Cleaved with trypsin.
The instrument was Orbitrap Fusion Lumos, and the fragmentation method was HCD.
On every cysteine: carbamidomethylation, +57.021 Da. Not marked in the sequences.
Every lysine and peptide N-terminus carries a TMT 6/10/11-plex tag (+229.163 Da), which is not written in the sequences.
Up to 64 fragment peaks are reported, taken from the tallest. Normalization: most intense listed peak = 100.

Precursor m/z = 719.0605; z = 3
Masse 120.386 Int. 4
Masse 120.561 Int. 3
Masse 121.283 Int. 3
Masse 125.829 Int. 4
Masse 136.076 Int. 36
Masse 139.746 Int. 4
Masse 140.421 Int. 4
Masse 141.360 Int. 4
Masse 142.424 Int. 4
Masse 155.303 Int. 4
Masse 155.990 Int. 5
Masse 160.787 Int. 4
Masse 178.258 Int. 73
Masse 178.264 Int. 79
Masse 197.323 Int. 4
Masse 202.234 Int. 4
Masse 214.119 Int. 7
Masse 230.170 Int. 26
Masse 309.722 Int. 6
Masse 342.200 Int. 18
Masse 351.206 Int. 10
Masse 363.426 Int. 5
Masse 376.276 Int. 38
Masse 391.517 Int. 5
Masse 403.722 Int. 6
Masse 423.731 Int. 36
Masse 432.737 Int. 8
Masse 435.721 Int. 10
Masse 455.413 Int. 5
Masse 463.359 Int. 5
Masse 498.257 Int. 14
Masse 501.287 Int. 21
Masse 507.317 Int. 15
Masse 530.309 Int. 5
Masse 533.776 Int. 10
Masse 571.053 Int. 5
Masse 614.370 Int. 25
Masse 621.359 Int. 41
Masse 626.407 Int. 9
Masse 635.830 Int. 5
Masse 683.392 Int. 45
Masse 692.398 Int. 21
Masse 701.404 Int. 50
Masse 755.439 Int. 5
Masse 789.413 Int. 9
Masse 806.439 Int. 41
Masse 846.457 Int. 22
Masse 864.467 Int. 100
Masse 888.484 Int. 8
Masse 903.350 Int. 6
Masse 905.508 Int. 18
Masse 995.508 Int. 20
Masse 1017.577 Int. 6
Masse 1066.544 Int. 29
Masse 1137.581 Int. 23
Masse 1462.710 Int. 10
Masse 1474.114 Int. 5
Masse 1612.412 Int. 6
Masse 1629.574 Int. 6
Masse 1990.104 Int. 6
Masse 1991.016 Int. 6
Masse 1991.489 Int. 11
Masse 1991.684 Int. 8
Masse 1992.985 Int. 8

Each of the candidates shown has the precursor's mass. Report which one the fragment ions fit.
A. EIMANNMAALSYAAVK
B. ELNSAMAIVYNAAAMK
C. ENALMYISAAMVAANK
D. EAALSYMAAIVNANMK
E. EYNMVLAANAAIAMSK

Choice D (EAALSYMAAIVNANMK). b and y ions with a match: 1 for A, 2 for B, 2 for C, 14 for D and 1 for E.

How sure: very strong
Ion assignments: 864.467 b6 | 701.404 b5 | 683.392 b5-H2O | 806.439 y5 | 621.359 y3 | 376.276 y1 | 136.076 immonium Y | 1066.544 b8 | 230.170 whole tag | 614.370 b4 | 1137.581 b9 | 846.457 b6-H2O | 692.398 y4 | 501.287 b3 | 995.508 b7 | 905.508 y6 | 507.317 y2 | 789.413 y5-NH3 | 888.484 y6-NH3 | 214.119 int(VN) | 403.722 y5 2+